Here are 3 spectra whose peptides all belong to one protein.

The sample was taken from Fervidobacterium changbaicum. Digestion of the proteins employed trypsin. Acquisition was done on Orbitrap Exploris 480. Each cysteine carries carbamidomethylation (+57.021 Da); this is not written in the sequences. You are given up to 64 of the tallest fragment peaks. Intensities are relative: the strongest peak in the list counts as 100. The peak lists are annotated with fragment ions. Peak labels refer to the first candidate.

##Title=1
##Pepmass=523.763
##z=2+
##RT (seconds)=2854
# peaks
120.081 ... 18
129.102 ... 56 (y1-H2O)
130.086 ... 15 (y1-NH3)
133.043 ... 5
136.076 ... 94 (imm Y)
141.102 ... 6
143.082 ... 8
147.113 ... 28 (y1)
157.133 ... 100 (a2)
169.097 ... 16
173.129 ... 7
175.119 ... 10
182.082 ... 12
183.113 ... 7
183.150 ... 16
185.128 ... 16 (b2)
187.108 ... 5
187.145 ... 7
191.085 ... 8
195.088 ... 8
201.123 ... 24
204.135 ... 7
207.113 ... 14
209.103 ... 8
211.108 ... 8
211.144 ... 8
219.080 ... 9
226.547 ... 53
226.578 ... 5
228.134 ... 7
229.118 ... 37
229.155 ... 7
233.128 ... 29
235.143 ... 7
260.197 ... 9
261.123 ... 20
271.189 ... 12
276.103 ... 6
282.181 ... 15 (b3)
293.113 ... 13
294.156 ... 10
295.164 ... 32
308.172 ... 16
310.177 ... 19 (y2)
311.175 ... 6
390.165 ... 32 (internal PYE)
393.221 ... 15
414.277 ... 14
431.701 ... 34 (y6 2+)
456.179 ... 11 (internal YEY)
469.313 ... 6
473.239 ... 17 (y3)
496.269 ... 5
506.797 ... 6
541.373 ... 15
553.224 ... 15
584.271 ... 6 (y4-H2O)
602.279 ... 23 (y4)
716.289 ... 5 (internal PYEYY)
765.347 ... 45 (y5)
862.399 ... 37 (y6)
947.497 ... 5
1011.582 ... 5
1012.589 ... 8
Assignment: AIPYEYYK
Estimated confidence: very strong, 99%
Also possible: nothing close

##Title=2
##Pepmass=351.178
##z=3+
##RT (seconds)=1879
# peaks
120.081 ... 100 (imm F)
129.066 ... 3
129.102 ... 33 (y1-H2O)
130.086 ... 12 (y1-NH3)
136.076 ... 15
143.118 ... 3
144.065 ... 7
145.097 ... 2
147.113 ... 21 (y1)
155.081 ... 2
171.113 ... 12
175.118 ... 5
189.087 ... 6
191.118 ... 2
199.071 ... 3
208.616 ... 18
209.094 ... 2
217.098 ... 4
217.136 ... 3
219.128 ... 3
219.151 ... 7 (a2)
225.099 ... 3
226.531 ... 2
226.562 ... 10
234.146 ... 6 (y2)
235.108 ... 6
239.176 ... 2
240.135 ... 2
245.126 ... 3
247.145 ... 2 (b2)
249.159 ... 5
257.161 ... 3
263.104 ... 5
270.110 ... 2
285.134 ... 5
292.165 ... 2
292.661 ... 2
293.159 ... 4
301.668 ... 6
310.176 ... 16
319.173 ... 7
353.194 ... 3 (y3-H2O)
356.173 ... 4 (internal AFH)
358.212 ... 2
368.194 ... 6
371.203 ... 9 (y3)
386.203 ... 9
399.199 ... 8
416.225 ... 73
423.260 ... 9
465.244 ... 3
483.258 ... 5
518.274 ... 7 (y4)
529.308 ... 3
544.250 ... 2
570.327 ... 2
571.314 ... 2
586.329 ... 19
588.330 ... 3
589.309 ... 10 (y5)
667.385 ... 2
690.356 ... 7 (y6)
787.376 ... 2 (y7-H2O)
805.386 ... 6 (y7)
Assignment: VFDTAFHSK
Estimated confidence: very strong, 99%
Also possible: nothing close

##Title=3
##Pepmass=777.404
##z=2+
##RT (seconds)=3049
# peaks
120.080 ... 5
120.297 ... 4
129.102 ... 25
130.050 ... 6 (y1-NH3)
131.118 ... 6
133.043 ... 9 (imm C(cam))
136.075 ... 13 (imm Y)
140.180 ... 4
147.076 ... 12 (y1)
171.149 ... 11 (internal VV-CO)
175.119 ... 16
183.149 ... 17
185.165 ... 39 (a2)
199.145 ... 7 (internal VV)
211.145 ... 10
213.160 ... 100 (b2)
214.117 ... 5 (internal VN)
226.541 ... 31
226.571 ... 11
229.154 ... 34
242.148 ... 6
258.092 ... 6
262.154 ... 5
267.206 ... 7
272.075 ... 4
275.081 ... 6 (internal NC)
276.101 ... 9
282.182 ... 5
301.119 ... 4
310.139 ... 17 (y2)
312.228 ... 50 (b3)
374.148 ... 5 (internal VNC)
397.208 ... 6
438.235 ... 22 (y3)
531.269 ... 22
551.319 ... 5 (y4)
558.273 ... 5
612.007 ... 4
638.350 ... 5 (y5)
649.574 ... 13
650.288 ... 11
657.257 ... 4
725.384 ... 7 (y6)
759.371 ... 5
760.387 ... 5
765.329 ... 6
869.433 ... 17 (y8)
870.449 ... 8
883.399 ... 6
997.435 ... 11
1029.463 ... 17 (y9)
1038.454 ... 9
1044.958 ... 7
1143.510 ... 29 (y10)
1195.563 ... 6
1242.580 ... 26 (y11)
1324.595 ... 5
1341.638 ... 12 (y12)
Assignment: VLVVNCGSSSIKYQ
Estimated confidence: very strong, 99%
Also possible: nothing close

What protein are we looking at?
Acetate kinase (ackA, A0ABX5QPL8).

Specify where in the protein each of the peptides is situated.
VLVVNCGSSSIKYQ (3-16), VFDTAFHSK (145-153), AIPYEYYK (162-169).

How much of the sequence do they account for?
The protein has 406 residues and they cover 31 of them (8%).